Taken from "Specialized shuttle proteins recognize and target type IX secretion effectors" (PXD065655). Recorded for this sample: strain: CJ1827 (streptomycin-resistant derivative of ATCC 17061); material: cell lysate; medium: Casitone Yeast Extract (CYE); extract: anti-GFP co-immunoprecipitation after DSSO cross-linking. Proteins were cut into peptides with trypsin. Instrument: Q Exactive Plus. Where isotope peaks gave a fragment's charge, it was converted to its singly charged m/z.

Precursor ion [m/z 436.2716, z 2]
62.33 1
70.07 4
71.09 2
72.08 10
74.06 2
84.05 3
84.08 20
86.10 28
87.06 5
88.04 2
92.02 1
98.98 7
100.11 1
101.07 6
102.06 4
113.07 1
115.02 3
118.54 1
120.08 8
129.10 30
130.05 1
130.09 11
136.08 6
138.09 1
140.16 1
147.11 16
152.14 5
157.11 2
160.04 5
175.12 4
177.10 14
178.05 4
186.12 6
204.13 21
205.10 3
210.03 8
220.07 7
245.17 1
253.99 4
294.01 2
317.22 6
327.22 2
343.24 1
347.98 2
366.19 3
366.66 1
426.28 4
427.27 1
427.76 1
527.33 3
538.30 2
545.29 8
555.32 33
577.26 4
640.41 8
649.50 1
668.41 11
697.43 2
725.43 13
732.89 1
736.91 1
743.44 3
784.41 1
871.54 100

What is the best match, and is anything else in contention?
RAVVELGK (prob. 99%)

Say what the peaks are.
y1 +K at 147.11 | y2 +G at 204.13 | y3 +L at 317.22 | b3 +RAV at 327.22 | b4 +V at 426.28 | b5 +E at 555.32 | b6 +L at 668.41 | b7 +G at 725.43 | y1-H2O at 129.10 | y1-NH3 at 130.09 | y2-H2O at 186.12 | y7-H2O at 697.43 | b5-NH3 at 538.30 | a5 at 527.33 | a6 at 640.41 | p-H2O 2+ at 427.27 | p-NH3 2+ at 427.76 | p at 871.54 | imm. V at 72.08 | imm. E-H2O at 84.05 | imm. K-NH3 at 84.08 | imm. L/I at 86.10 | imm. E at 102.06